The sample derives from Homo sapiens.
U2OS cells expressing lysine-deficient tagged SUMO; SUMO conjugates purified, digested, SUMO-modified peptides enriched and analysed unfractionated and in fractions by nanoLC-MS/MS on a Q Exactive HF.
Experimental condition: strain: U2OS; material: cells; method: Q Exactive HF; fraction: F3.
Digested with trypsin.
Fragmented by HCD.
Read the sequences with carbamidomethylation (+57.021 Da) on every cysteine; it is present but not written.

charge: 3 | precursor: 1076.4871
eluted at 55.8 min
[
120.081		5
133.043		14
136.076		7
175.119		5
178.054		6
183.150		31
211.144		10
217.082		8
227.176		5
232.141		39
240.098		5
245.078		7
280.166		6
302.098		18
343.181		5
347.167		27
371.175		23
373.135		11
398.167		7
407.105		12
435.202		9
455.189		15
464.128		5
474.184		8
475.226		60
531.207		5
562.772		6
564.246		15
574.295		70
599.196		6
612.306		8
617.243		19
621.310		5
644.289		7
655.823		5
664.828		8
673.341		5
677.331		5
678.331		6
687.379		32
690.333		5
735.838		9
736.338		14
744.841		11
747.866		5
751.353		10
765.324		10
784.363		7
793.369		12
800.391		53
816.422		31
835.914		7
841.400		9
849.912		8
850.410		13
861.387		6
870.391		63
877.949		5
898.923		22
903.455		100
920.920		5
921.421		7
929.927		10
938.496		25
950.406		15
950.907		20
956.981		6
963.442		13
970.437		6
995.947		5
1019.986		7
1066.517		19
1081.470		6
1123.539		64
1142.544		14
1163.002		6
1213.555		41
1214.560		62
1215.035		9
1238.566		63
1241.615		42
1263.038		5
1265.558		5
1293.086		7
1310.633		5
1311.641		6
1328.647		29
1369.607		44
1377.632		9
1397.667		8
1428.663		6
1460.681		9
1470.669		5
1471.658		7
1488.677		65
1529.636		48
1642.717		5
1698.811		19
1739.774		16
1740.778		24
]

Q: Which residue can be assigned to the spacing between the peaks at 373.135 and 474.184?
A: gap=101.049; residue=threonine (T); residue mass=101.048

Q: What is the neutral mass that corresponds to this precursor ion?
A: By the relation M = (m/z − 1.00728) × 3, M is 3226.439 Da.

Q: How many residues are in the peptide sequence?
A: The peptide has 30 residues.

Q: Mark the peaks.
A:
  175.12 y1
  232.14 y2
  347.17 y3
  475.23 y4
  574.30 y5
  687.38 y6
  816.42 y7
  903.46 y8
  1066.52 y9
  1123.54 y10
  1238.57 y11
  1369.61 y12
  1529.64 y13
  765.32 y13 2+
  1642.72 y14
  1739.77 y15
  870.39 y15 2+
  950.41 y16 2+
  1377.63 y25 2+
  245.08 b2
  302.10 b3
  373.14 b4
  474.18 b5
  531.21 b6
  644.29 b7
  800.39 b8
  1142.54 b12
  1241.62 b13
  621.31 b13 2+
  1328.65 b14
  664.83 b14 2+
  1488.68 b15
  744.84 b15 2+
  793.37 b16 2+
  1698.81 b17
  849.91 b17 2+
  929.93 b18 2+
  1081.47 b21 2+
  1163.00 b22 2+
  861.39 y15-H2O 2+
  562.77 b12-H2O 2+
  612.31 b13-H2O 2+
  1310.63 b14-H2O
  655.82 b14-H2O 2+
  1470.67 b15-H2O
  1471.66 b15-NH3
  735.84 b15-H2O 2+
  784.36 b16-H2O 2+
  841.40 b17-NH3 2+
  920.92 b18-H2O 2+
  921.42 b18-NH3 2+
  217.08 a2
  1460.68 a15
  183.15 internal PI-CO
  211.14 internal PI
  371.18 internal CPI
  407.11 internal CMD
  464.13 internal CMDG
  617.24 internal PICMD
  133.04 Imm-C(cam)
  136.08 Imm-Y
  736.34 b15-H2O 2+ M+1
  850.41 b17 2+ M+1
  950.91 y16 2+ M+1
  1311.64 b14-H2O M+1
  1740.78 y15 M+1

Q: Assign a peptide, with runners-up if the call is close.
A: DEGATGLRPSGTVSCPICMDGYSEIVQN(deam)GR
Assignment confidence: near certain

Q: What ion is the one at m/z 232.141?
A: Peak at m/z 232.141, assigned y2: the last 2 residues (GR), charge 1+.

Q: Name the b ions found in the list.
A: b2, b3, b4, b5, b6, b7, b8, b12, b13, b14, b15, b16, b17, b18, b21 and b22.

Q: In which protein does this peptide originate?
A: E3 ubiquitin-protein ligase RNF4 (RNF4, P78317), residues 118 to 147.

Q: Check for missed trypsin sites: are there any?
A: None.